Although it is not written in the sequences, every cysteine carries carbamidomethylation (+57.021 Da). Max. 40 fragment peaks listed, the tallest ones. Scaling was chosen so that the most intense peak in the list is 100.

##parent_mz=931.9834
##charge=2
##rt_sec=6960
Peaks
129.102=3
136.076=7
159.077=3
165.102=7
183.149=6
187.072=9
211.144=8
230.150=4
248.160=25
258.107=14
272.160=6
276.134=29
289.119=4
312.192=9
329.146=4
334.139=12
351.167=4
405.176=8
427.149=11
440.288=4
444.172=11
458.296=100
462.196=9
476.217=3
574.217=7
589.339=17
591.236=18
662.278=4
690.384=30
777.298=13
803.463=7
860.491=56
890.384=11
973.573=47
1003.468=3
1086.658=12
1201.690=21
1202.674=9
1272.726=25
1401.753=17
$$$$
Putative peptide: DAFQEADIIGITMPITK (99%)
Molecular formula: C83H135N19O27S
Calculated mass: 1861.9496 Da
Error: +1.4 ppm
Matched intensity: 93%
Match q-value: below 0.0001
Protein: Acetolactate synthase (IGS65_006660, A0AAX1K113)
Taxon: Streptococcus mutans
Residues whose order the peaks leave open: D1-A2, P14-I15, T16-K17
Assignments: 129.102: y1-H2O; 159.077: a2; 183.149: internal-PI-CO; 187.072: b2; 211.144: internal-PI; 230.150: y2-H2O; 248.160: y2; 258.107: internal-QE; 272.160: internal-GIT; 276.134: internal-FQ; 312.192: internal-PIT; 329.146: internal-QEA; 334.139: b3; 405.176: internal-FQE; 440.288: y4-H2O; 444.172: internal-QEAD; 458.296: y4; 462.196: b4; 574.217: b5-NH3; 589.339: y5; 591.236: b5; 662.278: b6; 690.384: y6; 777.298: b7; 803.463: y7; 860.491: y8; 890.384: b8; 973.573: y9; 1003.468: b9; 1086.658: y10; 1201.690: y11; 1272.726: y12; 1401.753: y13

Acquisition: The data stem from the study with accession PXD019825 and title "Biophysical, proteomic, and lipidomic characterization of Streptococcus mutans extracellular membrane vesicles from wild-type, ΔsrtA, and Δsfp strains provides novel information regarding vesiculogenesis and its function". This one is from Streptococcus mutans serotype C. Conditions of this sample: material: cytoplasmic membrane; medium: Terleckyj defined medium; genotype: srtA deletion. Cleavage enzyme: trypsin. The instrument was Q Exactive HF.